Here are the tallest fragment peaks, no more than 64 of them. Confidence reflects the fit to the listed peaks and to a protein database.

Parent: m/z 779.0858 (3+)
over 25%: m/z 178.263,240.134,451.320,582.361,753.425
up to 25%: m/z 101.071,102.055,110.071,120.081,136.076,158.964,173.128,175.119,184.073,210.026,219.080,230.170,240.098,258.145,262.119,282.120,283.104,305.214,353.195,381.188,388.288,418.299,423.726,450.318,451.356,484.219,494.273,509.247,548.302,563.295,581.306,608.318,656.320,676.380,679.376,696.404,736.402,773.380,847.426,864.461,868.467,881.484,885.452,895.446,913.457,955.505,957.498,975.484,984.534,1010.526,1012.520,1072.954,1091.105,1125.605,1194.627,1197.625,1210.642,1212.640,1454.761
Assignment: GSIFNLGSHVLSLEQGNMK(+304.21) (confidence 99%)
Molecular formula: C96[13C]7H168N26[15N]2O31S
Theoretical neutral mass: 2334.2327 Da
Explained intensity: 60%
Cleavages seen: 11 of 18
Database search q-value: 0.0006
Protein match: Pregnancy zone protein (Pzp, Q61838)
Organism: Mus musculus
Identified fragments:
| m/z | ion |
|---|---|
| 101.071 | immonium Q |
| 102.055 | immonium E |
| 110.071 | immonium H |
| 120.081 | immonium F |
| 240.134 | b3-18 |
| 258.145 | b3 |
| 262.119 | internal FN |
| 282.120 | internal GSH |
| 305.214 | cleaved tag |
| 381.188 | internal GSHV |
| 451.320 | y1 |
| 582.361 | y2 |
| 679.376 | y3-17 |
| 696.404 | y3 |
| 736.402 | y4-17 |
| 753.425 | y4 |
| 864.461 | y5-17 |
| 881.484 | y5 |
| 885.452 | a9 |
| 895.446 | b9-18 |
| 913.457 | b9 |
| 1010.526 | y6 |
| 1012.520 | b10 |
| 1125.605 | b11 |
| 1194.627 | b12-18 |
| 1210.642 | y8 |
| 1212.640 | b12 |
| 1454.761 | b14 |

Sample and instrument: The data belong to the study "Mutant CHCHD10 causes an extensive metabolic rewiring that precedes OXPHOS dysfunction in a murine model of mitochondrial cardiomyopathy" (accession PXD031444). The sample originates from Mus musculus. Sample conditions: material: heart. The proteins underwent trypsin digestion. Fragmentation by HCD; spectra measured on Orbitrap Fusion Lumos.